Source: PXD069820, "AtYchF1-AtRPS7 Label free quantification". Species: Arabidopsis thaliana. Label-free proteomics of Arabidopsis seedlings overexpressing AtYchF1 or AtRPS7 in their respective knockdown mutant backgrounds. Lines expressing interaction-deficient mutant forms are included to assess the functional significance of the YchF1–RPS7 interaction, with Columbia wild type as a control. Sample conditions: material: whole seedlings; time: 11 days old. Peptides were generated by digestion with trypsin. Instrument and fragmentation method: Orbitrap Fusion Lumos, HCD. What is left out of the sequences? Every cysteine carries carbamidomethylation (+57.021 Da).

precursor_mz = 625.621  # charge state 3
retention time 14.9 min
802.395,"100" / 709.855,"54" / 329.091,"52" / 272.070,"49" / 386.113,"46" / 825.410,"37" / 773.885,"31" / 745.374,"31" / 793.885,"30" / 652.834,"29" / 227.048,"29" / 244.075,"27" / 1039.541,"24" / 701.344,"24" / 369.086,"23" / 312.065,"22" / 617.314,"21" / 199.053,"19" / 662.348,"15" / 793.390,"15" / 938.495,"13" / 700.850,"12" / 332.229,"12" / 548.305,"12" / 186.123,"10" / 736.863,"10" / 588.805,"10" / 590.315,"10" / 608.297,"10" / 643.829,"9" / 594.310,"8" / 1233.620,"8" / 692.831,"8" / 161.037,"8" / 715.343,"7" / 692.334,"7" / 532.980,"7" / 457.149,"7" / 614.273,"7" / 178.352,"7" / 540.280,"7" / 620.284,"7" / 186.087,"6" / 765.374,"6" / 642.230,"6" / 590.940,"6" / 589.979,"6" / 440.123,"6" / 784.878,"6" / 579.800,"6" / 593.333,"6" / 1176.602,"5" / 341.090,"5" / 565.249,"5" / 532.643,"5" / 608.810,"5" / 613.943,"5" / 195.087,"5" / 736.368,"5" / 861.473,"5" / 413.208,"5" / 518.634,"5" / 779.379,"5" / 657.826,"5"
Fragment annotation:
332.229	y3
548.305	y5
662.348	y6
825.410	y7
413.208	y7^2
938.495	y8
1039.541	y9
1176.602	y10
588.805	y10^2
1233.620	y11
617.314	y11^2
652.834	y12^2
709.855	y13^2
745.374	y14^2
773.885	y15^2
802.395	y16^2
272.070	b2
329.091	b3
386.113	b4
457.149	b5
642.230	b7
579.800	y10-H2O^2
643.829	y12-H2O^2
700.850	y13-H2O^2
701.344	y13-NH3^2
736.368	y14-H2O^2
736.863	y14-NH3^2
765.374	y15-NH3^2
793.390	y16-H2O^2
793.885	y16-NH3^2
312.065	b3-NH3
369.086	b4-NH3
440.123	b5-NH3
244.075	a2
186.087	internal AN
186.123	internal GK
195.087	internal GH
Best match: CQ[Ammonia-loss]GGANAGHTIYNSEGKK
P(correct): 90%
Close rivals: none in contention
Calculated monoisotopic mass: 1873.8377 Da
Share of listed intensity explained: 79%
Protein's organism: Arabidopsis thaliana
Order taken from the database: C1-Q2, S14-E15, G16-K18